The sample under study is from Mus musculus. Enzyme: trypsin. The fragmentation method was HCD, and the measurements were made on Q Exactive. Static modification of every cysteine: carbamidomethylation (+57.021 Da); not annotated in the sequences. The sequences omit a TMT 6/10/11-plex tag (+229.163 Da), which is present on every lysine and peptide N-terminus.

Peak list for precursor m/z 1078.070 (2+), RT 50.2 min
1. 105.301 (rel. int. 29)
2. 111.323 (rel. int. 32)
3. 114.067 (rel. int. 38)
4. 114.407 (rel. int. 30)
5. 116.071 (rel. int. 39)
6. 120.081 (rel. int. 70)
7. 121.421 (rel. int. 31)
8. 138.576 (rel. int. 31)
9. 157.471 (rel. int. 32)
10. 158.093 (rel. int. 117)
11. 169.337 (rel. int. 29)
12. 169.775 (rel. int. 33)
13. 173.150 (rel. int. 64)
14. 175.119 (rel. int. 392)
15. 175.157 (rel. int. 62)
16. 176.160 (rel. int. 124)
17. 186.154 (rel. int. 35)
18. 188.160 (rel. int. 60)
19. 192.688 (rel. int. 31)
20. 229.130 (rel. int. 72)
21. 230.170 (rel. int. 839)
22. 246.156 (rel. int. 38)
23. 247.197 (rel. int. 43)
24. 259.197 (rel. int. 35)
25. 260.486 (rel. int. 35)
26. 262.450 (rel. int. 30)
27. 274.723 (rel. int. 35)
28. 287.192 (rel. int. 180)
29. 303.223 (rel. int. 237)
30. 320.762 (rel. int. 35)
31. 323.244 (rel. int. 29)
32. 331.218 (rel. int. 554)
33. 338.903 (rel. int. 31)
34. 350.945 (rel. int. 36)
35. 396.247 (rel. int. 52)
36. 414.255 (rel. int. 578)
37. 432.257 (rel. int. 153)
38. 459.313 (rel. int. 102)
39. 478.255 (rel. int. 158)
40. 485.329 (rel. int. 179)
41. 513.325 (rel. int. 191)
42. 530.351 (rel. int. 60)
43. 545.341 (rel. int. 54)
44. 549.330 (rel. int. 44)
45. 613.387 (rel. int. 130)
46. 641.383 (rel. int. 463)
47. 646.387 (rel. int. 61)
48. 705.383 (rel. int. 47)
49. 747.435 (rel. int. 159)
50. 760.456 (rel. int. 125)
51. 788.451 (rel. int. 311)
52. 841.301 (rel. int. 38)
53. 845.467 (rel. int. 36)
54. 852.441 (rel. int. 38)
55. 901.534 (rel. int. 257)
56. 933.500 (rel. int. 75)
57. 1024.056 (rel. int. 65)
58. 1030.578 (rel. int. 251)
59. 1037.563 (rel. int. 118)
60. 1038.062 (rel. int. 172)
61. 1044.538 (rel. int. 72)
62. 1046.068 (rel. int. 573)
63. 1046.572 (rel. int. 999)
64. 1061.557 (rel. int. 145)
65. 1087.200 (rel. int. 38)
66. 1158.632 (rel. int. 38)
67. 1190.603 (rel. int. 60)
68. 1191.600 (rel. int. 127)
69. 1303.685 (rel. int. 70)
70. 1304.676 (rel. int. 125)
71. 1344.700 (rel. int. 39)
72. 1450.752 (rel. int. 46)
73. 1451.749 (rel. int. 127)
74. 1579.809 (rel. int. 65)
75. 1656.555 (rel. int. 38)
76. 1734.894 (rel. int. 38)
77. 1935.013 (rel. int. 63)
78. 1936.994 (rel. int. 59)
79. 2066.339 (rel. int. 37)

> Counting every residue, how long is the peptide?
Number of residues: 17.

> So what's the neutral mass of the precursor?
Computed: 2154.125 Da. Method: (m/z − 1.00728) × 2.

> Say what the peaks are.
175.119 (y1), 246.156 (y2), 432.257 (y4), 545.341 (y5), 646.387 (y6), 747.435 (y7), 933.500 (y9), 1061.557 (y10), 1190.603 (y11), 1303.685 (y12), 1450.752 (y13), 331.218 (b1), 478.255 (b2), 705.383 (b4), 852.441 (b5), 158.093 (y1-NH3), 229.130 (y2-NH3), 1044.538 (y10-NH3), 414.255 (b2-CH4SO), 513.325 (b3-CH4SO), 641.383 (b4-CH4SO), 788.451 (b5-CH4SO), 901.534 (b6-CH4SO), 1030.578 (b7-CH4SO), 1158.632 (b8-CH4SO), 1344.700 (b10-CH4SO), 303.223 (a1), 549.330 (a3), 1046.068 (p-CH4SO^2), 120.081 (imm. F), 230.170 (whole tag), 1046.572 (p-CH4SO^2 M+1)

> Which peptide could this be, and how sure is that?
TM(+15.99)VQFLEQGETTLSVAR
Probability: 99%

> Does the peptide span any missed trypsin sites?
Missed sites: 0.